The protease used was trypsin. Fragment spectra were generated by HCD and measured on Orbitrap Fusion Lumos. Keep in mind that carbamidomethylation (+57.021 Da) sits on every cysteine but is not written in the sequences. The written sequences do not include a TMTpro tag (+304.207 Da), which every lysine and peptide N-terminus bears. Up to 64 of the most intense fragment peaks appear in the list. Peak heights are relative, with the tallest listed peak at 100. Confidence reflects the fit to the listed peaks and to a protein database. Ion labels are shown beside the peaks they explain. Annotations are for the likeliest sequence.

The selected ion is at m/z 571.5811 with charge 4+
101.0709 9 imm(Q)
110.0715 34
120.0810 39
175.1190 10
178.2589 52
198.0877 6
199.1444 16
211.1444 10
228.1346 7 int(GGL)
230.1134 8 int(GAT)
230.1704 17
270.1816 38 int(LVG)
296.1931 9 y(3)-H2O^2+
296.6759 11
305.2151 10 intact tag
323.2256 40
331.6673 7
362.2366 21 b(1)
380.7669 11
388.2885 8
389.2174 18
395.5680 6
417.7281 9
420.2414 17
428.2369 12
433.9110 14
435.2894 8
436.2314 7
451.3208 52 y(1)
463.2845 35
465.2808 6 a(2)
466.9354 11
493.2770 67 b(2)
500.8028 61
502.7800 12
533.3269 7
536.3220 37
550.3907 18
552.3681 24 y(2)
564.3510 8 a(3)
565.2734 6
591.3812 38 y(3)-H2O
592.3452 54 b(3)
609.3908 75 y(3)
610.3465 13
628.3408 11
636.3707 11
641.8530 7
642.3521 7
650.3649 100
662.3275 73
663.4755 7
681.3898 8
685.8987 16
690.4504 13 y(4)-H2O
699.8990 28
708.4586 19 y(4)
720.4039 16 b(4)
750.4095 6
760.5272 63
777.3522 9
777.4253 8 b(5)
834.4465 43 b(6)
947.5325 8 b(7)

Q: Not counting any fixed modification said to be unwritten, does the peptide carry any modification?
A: The answer is no.

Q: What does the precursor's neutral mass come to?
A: By the relation M = (m/z − 1.00728) × 4, M is 2282.295 Da.

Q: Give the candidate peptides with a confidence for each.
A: GMVQGGLGATQSALVGTK (99%)

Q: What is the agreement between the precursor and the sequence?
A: Theoretical m/z = 571.5801, thus error = +1.7 ppm.

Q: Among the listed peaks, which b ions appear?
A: b1, b2, b3, b4, b5, b6 and b7.

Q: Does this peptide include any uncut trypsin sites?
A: Missed cleavages: none.

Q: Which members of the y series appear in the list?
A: y1, y2, y3 and y4.